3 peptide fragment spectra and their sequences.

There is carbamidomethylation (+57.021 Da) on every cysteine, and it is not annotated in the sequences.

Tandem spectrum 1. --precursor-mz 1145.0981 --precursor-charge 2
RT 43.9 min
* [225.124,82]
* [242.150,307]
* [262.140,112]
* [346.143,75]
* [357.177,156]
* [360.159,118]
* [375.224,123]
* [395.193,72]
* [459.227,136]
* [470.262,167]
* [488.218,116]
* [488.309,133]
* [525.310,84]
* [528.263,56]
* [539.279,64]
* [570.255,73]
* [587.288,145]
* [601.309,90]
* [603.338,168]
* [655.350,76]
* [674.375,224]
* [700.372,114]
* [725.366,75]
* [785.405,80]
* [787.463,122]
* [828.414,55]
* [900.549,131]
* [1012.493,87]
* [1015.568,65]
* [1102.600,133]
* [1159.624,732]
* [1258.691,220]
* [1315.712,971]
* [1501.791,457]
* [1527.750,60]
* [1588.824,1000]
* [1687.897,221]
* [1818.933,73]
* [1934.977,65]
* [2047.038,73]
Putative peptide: IQLDMVSWGVGSDLLADIIDK at M+1 (high)
Molecular formula: C102H166N24O33S
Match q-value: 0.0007
Measured neutral mass: 2288.182 Da (M+1 peak)
Order taken from the database: I1-Q2, L3-D4, S7-W8, D20-K21
Fragment ions: 225.124 b2-NH3, 242.150 b2, 262.140 y2, 346.143 internal DMV, 357.177 internal QLD, 360.159 internal LDM, 375.224 y3, 459.227 internal LDMV, 470.262 b4, 488.218 internal QLDM, 488.309 y4, 601.309 b5, 603.338 y5, 674.375 y6, 700.372 b6, 787.463 y7, 900.549 y8, 1012.493 b9-H2O, 1015.568 y9, 1102.600 y10, 1159.624 y11, 1258.691 y12, 1315.712 y13, 1588.824 y15, 1687.897 y16, 1818.933 y17, 2047.038 y19

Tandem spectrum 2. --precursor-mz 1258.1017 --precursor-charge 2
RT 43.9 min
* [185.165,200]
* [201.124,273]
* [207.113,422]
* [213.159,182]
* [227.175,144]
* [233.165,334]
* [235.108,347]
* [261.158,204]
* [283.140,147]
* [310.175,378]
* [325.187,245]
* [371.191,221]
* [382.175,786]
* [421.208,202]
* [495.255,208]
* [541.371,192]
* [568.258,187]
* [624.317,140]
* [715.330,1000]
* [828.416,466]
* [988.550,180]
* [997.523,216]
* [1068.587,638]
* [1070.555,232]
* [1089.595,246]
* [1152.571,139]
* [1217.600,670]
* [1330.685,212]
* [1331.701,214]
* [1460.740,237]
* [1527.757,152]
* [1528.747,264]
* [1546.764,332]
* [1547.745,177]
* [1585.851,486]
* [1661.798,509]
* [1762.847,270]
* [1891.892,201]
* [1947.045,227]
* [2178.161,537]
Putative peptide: AYFLEQTDSEIFELIFEEYK at M+1 (fairly high)
Molecular formula: C119H168N22O38
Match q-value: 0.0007
Protein match: Serine hydroxymethyltransferase (glyA, P56089)
Organism: Helicobacter pylori
Measured neutral mass: 2514.189 Da (M+1 peak)
Order taken from the database: A1-Y2, S9-E10, E13-L14, Y19-K20
Fragment ions: 207.113 a2, 227.175 internal LI, 233.165 internal FL-CO, 235.108 b2, 261.158 internal FL, 310.175 y2, 371.191 internal LEQ, 382.175 b3, 421.208 y3-H2O, 495.255 b4, 568.258 y4, 624.317 b5, 715.330 y5, 828.416 y6, 1070.555 y8, 1217.600 y9, 1330.685 y10, 1331.701 y10 13C, 1528.747 y12-H2O, 1546.764 y12, 1547.745 y12 13C, 1661.798 y13, 1762.847 y14

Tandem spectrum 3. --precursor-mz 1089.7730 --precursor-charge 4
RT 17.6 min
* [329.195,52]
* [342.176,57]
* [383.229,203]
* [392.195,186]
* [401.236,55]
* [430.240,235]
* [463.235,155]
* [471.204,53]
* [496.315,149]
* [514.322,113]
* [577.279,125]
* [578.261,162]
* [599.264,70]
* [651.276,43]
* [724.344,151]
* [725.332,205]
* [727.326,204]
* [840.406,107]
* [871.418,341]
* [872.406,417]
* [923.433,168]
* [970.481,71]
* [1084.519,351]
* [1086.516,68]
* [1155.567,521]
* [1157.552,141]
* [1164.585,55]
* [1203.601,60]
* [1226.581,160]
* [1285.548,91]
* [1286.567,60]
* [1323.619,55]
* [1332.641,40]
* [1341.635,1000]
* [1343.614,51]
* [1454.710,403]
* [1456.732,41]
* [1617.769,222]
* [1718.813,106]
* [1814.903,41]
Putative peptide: VLSTIGSQTNYGTNTNFPNMQQQLTYLN[Deamidated]AANVFFNAMNK (fairly high)
Molecular formula: C191H291N51O62S2
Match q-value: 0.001
Measured neutral mass: 4355.063 Da
Order taken from the database: V1-T4, G6-Y11, G12-L24, M37-K39
Fragment ions: 383.229 b4-H2O, 392.195 y3, 401.236 b4, 463.235 y4, 471.204 internal PNMQ, 496.315 b5-H2O, 514.322 b5, 577.279 y5, 599.264 internal PNMQQ, 724.344 y6, 727.326 internal PNMQQQ, 871.418 y7, 970.481 y8, 1084.519 y9, 1155.567 y10, 1164.585 b11, 1203.601 b12-H2O, 1226.581 y11, 1341.635 y12, 1454.710 y13, 1617.769 y14, 1718.813 y15, 1814.903 y16-NH3

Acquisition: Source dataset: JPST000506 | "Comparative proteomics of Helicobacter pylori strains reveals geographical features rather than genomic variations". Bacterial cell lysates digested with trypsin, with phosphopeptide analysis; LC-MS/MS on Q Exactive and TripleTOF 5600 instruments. Sample details: organism: Helicobacter pylori. Digestion of the proteins employed trypsin.